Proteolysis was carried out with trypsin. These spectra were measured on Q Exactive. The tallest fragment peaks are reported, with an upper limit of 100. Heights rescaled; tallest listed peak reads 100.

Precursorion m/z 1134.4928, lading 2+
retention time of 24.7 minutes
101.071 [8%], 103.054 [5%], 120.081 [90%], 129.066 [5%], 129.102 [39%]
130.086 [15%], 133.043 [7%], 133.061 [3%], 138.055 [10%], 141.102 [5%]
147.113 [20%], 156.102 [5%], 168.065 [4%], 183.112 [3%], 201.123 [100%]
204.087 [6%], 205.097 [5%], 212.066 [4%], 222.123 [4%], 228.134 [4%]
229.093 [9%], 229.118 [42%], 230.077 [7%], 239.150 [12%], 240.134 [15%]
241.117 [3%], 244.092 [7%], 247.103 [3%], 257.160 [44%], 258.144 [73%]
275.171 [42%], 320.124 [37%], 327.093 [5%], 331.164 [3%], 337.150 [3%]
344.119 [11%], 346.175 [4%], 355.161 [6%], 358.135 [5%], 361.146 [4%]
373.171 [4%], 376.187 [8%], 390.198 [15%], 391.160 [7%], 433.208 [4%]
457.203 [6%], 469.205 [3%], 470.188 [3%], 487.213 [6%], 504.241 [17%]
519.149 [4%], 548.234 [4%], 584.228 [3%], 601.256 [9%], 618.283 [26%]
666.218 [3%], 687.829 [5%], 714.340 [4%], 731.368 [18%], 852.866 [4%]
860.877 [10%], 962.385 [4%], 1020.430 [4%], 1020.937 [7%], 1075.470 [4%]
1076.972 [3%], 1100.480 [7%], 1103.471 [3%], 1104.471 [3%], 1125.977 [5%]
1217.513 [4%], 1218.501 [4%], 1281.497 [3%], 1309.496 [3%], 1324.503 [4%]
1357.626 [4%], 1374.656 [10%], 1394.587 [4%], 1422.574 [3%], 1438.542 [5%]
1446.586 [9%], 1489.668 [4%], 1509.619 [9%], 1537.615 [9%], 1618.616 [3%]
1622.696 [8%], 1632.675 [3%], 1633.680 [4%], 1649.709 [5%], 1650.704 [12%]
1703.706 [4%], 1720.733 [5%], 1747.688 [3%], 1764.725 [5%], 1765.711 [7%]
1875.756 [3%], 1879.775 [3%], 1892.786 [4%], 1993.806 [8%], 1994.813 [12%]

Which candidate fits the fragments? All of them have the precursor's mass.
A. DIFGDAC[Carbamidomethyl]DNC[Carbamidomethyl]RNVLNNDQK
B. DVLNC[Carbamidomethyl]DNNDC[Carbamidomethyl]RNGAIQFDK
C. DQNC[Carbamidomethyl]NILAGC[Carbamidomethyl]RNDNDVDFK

Option A: DIFGDAC[Carbamidomethyl]DNC[Carbamidomethyl]RNVLNNDQK.

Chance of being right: 0.99
Peak annotations: 101.071 imm. Q, 120.081 imm. F, 129.102 y1-H2O, 130.086 y1-NH3, 133.043 imm. C(cam), 147.113 y1, 201.123 a2, 205.097 FG internal, 228.134 LN internal, 229.093 NN internal, 229.118 b2, 230.077 DN internal, 244.092 DQ internal, 257.160 y2-H2O, 258.144 y2-NH3, 275.171 y2, 320.124 FGD internal, 344.119 NND internal, 358.135 NDQ internal, 373.171 y3-NH3, 376.187 b3, 390.198 y3, 391.160 FGDA internal, 433.208 b4, 457.203 LNND internal, 487.213 y4-NH3, 504.241 y4, 548.234 b5, 601.256 b6-H2O, 618.283 y5, 687.829 y11^2+, 714.340 y6-NH3, 731.368 y6, 860.877 y14^2+, 1020.430 y17^2+, 1020.937 y17^2+ isotope, 1076.972 y18^2+, 1125.977 precursor-NH3^2+, 1324.503 b11, 1357.626 y11-NH3, 1374.656 y11, 1438.542 b12, 1489.668 y12, 1509.619 a13, 1537.615 b13, 1622.696 a14, 1632.675 b14-H2O, 1633.680 b14-NH3, 1649.709 y13, 1650.704 b14, 1703.706 y14-NH3, 1720.733 y14, 1764.725 b15, 1875.756 y16-NH3, 1892.786 y16, 1993.806 b17, 1994.813 b17 isotope